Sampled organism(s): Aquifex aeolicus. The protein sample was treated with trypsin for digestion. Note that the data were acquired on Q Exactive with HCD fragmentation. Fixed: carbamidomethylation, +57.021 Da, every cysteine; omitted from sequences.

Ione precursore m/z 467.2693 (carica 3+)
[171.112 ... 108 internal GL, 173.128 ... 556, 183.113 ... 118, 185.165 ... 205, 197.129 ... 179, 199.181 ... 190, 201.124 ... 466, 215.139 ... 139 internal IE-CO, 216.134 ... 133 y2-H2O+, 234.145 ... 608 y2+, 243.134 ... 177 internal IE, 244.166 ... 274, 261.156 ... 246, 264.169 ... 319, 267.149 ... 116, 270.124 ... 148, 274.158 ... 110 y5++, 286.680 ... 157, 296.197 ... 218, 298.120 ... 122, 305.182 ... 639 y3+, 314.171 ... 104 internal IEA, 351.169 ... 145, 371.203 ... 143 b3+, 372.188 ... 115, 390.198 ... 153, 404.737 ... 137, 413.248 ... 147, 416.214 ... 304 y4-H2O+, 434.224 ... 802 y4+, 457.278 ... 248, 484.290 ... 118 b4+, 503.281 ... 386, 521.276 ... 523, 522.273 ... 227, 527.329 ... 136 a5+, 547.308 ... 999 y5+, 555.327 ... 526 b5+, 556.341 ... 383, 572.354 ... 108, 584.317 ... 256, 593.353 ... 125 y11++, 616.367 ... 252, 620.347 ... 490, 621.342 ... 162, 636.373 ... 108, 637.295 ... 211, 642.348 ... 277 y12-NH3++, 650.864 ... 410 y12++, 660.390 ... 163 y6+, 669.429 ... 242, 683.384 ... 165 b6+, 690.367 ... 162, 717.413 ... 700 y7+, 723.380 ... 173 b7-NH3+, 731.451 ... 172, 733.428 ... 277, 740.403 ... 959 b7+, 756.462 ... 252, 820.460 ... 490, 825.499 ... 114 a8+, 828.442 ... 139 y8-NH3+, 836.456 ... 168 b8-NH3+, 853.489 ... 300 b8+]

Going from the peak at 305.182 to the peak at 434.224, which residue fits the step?
Taking the difference yields 129.042, in agreement with glutamate (E), residue mass 129.043.

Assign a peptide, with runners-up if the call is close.
VDRLAQGLIEASK, very strong

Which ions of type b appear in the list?
b3, b4, b5, b6, b7 and b8.

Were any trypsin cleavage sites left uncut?
The number of missed sites is 1: after R3.